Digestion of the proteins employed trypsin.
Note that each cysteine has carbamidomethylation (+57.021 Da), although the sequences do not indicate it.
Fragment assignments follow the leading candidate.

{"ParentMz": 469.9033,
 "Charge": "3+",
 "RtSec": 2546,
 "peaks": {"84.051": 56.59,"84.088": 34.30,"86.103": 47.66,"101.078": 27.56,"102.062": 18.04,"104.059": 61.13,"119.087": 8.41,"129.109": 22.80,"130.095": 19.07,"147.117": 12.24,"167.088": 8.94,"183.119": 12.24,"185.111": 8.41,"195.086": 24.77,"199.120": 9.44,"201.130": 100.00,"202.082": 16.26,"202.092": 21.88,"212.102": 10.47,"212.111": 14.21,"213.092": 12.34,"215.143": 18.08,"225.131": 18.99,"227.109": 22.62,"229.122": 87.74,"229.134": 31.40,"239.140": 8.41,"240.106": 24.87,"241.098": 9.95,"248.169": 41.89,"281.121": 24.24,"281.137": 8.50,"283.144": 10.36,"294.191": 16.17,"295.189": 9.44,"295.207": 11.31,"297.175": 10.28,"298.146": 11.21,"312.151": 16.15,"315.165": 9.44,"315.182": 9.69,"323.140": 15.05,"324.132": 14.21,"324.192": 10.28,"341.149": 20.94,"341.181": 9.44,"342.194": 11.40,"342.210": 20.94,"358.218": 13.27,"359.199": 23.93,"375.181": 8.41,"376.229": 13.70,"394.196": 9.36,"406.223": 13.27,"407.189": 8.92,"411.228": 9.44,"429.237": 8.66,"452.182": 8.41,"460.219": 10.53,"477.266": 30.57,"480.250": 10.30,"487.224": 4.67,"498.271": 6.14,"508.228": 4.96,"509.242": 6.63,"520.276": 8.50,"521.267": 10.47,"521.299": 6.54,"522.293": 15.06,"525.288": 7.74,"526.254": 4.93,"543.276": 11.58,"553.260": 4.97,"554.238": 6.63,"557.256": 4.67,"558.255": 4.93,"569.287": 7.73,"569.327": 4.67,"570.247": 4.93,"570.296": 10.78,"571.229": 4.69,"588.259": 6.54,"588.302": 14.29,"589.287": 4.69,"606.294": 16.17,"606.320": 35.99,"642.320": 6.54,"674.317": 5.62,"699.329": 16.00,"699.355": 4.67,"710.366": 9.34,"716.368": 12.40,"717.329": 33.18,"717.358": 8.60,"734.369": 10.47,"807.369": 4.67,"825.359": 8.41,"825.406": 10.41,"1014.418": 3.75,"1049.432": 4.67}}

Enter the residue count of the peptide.
Its length is 12 residues.

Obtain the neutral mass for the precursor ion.
The calculation (m/z − 1.00728) × 3 returns 1406.688 Da.

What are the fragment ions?
y4 477.266 | y4++ 239.140 | y5 +E 606.320 | y6 +Q 734.369 | b2 +VE 229.122 | b4 +LS 429.237 | b5 +N 543.276 | b6 +M 674.317 | y3-NH3 359.199 | y5-H2O 588.302 | y5-NH3 589.287 | y6-H2O 716.368 | y6-NH3 717.329 | b3-H2O 324.192 | b4-H2O 411.228 | b5-NH3 526.254

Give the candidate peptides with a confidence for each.
VELSNMQETQTK (prob. 0.99)

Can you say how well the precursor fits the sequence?
Theoretical m/z 469.8977; mass error +12.0 ppm.

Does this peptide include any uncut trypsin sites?
No site was missed.

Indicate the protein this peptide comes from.
Phosphoenolpyruvate synthase (ppsA, P56070, Helicobacter pylori), residues 483 to 494.

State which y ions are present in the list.
y4, y5 and y6.